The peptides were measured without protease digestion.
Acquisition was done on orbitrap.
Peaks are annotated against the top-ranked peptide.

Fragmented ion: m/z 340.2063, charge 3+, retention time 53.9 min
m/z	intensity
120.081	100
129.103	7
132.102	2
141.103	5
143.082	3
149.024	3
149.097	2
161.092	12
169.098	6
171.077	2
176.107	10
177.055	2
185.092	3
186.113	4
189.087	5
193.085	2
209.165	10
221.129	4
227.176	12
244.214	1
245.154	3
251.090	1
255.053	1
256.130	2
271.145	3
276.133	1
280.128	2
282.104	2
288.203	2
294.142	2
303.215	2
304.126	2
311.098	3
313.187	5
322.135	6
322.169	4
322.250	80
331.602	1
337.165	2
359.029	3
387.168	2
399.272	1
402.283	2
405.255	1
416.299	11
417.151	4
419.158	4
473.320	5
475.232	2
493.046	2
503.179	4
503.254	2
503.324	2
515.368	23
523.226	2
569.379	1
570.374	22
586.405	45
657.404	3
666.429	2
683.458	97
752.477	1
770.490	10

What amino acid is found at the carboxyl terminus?
Residue: leucine or isoleucine (L/I).

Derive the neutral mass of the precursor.
M = (m/z − 1.00728) × 3 = 1017.597 Da.

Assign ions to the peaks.
132.102 y1 +L; 288.203 y2 +R; 416.299 y3 +K; 515.368 y4 +V; 586.405 y5 +A; 683.458 y6 +P; 770.490 y7 +S; 399.272 y3-NH3; 569.379 y5-NH3; 666.429 y6-NH3; 752.477 y7-H2O; 221.129 a2; 141.103 internal PA-CO; 161.092 internal TS-CO; 169.098 internal PA; 171.077 internal TS-H2O; 185.092 internal SP; 189.087 internal TS; 256.130 internal SPA; 120.081 imm F

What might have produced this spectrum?
FTSPAVKRL
Certainty: very high
Next best: none

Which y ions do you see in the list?
y1, y2, y3, y4, y5, y6 and y7.

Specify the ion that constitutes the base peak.
You are looking at imm F at m/z 120.081, which corresponds to the immonium ion of phenylalanine.

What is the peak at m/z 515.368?
That's y4 at m/z 515.368, in other words the last 4 residues (VKRL), charge 1+.